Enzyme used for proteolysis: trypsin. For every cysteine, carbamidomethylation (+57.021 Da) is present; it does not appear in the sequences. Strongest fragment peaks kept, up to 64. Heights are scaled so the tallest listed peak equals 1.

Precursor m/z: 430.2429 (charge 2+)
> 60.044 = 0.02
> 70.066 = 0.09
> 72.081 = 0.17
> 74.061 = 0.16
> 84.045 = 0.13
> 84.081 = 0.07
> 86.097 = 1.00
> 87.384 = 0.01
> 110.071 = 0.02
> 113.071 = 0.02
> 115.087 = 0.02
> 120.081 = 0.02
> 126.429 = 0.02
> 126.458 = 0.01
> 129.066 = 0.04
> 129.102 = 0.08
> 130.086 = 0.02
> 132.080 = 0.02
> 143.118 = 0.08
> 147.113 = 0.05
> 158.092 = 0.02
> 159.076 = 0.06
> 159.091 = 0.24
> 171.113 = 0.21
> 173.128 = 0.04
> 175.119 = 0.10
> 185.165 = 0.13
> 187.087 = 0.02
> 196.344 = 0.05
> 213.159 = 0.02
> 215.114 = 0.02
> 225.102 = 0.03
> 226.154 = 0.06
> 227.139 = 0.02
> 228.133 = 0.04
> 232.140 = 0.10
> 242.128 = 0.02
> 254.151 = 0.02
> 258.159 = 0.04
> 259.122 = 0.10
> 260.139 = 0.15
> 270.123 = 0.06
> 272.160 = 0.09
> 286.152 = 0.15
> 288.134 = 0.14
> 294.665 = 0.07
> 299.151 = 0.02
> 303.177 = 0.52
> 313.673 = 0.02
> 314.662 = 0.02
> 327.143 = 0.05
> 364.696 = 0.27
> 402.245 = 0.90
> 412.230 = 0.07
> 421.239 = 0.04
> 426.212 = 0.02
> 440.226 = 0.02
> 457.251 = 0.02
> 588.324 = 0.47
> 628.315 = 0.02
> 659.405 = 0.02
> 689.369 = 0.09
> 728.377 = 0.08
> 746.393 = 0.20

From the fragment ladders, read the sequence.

The precursor ion at m/z 430.2429 carries charge 2+, so its neutral mass is 858.471 Da.

Beginning at water plus a proton (19.018), read the y ions from the C-terminus:
y1 175.119: +156.101 = R
y2 232.140: +57.021 = G
y3 303.177: +71.037 = A
y4 402.245: +99.068 = V
y5 588.324: +186.079 = W
y6 689.369: +101.045 = T
y7 746.393: +57.024 = G
From the last y ion up to MH+: 113.09 = L/I

We read the b series from the N-terminus, starting from a proton (1.007):
b2 171.113: +170.106 = a gap that may be A + V, or G + L/I (this step gives no order)
b3 272.160: +101.047 = T

Matched to LGTWVAGR, 858.471 Da calc. Telling L from I takes more than these masses.

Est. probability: 99%
Peak identities: 72.081 imm V; 74.061 imm T; 86.097 imm L/I; 129.066 int. AG; 143.118 a2; 158.092 y1-NH3; 159.076 int. GT; 159.091 imm W; 171.113 b2; 175.119 y1; 215.114 y2-NH3; 228.133 int. VAG; 232.140 y2; 254.151 b3-H2O; 260.139 int. TW-CO; 270.123 int. TW-H2O; 272.160 b3; 286.152 y3-NH3; 288.134 int. TW; 294.665 y5++; 303.177 y3; 364.696 y7-H2O++; 402.245 y4; 421.239 precursor-H2O++; 440.226 b4-H2O; 588.324 y5; 689.369 y6; 728.377 y7-H2O; 746.393 y7